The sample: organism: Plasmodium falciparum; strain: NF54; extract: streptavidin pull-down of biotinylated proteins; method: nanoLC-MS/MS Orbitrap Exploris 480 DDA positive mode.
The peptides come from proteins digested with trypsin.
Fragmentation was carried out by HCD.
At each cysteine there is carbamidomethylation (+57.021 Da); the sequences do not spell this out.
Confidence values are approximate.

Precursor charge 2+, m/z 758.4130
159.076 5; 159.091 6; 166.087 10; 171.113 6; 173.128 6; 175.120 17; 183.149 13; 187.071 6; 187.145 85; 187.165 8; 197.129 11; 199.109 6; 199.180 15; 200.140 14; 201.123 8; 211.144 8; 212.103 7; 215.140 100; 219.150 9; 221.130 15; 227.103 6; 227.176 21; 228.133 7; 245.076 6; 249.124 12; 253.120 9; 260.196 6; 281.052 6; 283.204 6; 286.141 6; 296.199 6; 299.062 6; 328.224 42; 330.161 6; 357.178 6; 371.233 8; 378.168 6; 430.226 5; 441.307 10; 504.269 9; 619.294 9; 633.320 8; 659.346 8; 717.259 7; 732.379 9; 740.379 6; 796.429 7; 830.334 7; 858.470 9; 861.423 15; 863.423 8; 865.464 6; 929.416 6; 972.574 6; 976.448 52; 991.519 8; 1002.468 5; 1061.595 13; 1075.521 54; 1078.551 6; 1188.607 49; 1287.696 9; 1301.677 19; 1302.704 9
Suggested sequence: TLILVDEIDDEIK - confident, 99%
Modifications: none
Molecular formula: C67H114N14O25
Monoisotopic mass: 1514.8080 Da
Error: +2.3 ppm
Backbone bonds with an ion: 9 of 12
Precursor neutral mass: 1514.811 Da
Assigned peaks: [(187.145, "a2+"), (197.129, "b2-H2O+"), (199.180, "internal LI-CO"), (215.140, "b2+"), (227.176, "internal LI"), (245.076, "internal DE"), (260.196, "y2+"), (328.224, "b3+"), (371.233, "y3-H2O+"), (441.307, "b4+"), (504.269, "y4+"), (619.294, "y5+"), (732.379, "y6+"), (861.423, "y7+"), (976.448, "y8+"), (1075.521, "y9+"), (1188.607, "y10+"), (1301.677, "y11+")]